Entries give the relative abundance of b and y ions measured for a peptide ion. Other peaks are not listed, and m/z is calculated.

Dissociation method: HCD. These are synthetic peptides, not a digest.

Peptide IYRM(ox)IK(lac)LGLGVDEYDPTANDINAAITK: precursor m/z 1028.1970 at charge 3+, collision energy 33
147.1128|0.40 (y1)
248.1605|1.00 (y2)
277.1547|0.18 (b2)
361.2445|0.37 (y3)
432.2816|0.31 (y4)
503.3188|0.23 (y5)
693.3752|0.09 (b5)
818.3967|0.07 (y15^2)
893.4913|0.07 (b6)
1290.6361|0.17 (b22^2)
1326.1547|0.09 (b23^2)
1361.6732|0.13 (b24^2)

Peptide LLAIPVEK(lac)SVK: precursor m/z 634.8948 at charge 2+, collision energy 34
147.1128|0.15 (y1)
227.1754|0.62 (b2)
298.2125|0.64 (b3)
333.2133|0.05 (y3)
429.7502|0.14 (y7^2)
533.3293|0.05 (y4)
662.3719|0.08 (y5)
761.4404|0.04 (y6)
858.4931|1.00 (y7)
971.5771|0.08 (y8)
1042.6143|0.19 (y9)

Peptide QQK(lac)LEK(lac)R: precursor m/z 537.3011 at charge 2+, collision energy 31
175.1190|0.67 (y1)
257.1244|0.24 (b2)
350.1872|0.01 (b5^2)
375.2350|0.75 (y2)
409.2425|0.17 (y5^2)
457.2405|0.11 (b3)
504.2776|0.84 (y3)
570.3246|0.01 (b4)
617.3617|1.00 (y4)
817.4778|0.62 (y5)
899.4833|0.01 (b6)
945.5364|0.06 (y6)

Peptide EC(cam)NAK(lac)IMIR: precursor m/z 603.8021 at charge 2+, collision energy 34
175.1190|0.95 (y1)
288.2030|0.26 (y2)
366.7255|0.03 (y5^2)
402.2440|0.06 (y6^2)
419.2435|0.70 (y3)
532.3276|0.96 (y4)
732.4437|0.77 (y5)
803.4808|0.55 (y6)
917.5237|1.00 (y7)

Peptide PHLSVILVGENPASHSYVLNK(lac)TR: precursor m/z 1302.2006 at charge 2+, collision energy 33
175.1190|0.23 (y1)
235.1190|1.00 (b2)
348.2030|0.15 (b3)
435.2350|0.15 (b4)
534.3035|0.16 (b5)
590.3256|0.14 (y4)
647.3875|0.62 (b6)
703.4097|0.22 (y5)
760.4716|0.41 (b7)
859.5400|0.18 (b8)
1052.5735|0.15 (y8)
1444.7543|0.42 (y12)
1558.7972|0.40 (y13)
1744.8613|0.71 (y15)
1843.9297|0.31 (y16)

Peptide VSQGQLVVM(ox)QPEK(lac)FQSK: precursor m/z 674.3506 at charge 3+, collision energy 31
147.1128|0.18 (y1)
187.1077|0.11 (b2)
234.1448|0.13 (y2)
255.1396|0.04 (y4^2)
315.1663|0.04 (b3)
362.2034|0.11 (y3)
372.1878|0.01 (b4)
468.2453|0.38 (y7^2)
500.2463|0.10 (b5)
509.2718|0.27 (y4)
605.7922|0.02 (y9^2)
613.3304|0.31 (b6)
655.3265|0.09 (y10^2)
709.3879|0.13 (y5)
712.3988|0.32 (b7)
811.4672|0.12 (b8)
830.4242|0.01 (b14^2)
838.4305|0.07 (y6)
853.9427|0.03 (y14^2)
935.4833|1.00 (y7)
1063.5419|0.15 (y8)
1210.5773|0.10 (y9)
1309.6456|0.05 (y10)
1521.7981|0.01 (y12)